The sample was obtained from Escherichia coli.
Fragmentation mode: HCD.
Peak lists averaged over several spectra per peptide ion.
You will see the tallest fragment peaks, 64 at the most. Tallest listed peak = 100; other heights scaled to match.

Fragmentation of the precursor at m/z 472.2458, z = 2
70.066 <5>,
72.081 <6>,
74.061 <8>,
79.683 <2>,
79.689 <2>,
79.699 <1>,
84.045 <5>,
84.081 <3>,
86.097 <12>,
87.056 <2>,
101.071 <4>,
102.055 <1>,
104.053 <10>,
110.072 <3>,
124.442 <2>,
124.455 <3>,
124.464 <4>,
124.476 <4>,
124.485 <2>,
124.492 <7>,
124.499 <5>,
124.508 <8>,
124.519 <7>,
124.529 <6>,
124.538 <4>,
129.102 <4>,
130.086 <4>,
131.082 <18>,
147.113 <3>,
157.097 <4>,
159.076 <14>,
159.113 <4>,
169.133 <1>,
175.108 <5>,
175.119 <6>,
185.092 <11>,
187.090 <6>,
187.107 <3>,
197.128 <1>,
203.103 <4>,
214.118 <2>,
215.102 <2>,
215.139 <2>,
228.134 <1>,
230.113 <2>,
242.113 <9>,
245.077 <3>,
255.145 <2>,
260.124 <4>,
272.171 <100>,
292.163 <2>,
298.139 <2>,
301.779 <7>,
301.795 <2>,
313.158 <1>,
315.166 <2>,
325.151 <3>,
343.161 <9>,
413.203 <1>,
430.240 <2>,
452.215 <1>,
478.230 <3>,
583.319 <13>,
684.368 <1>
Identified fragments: 70.066 -> imm P, 72.081 -> imm V, 74.061 -> imm T, 131.082 -> a2, 159.076 -> b2, 169.133 -> internal-PV-CO, 175.108 -> internal-TT-CO, 175.119 -> y1, 185.092 -> internal-TT-H2O, 187.107 -> internal-VD-CO, 197.128 -> internal-PV, 203.103 -> internal-TT, 215.102 -> internal-VD, 242.113 -> b3-H2O, 255.145 -> y2-NH3, 260.124 -> b3, 272.171 -> y2, 292.163 -> y5++, 343.161 -> b4-H2O, 413.203 -> internal-TPVD, 583.319 -> y5, 684.368 -> y6
Sequence: SATTPVDPR
Conf.: high
Modifications: none | Cleavages seen: 5 of 8 | Protein's organism: Escherichia coli | Order taken from the database: S1-A2, P5-D7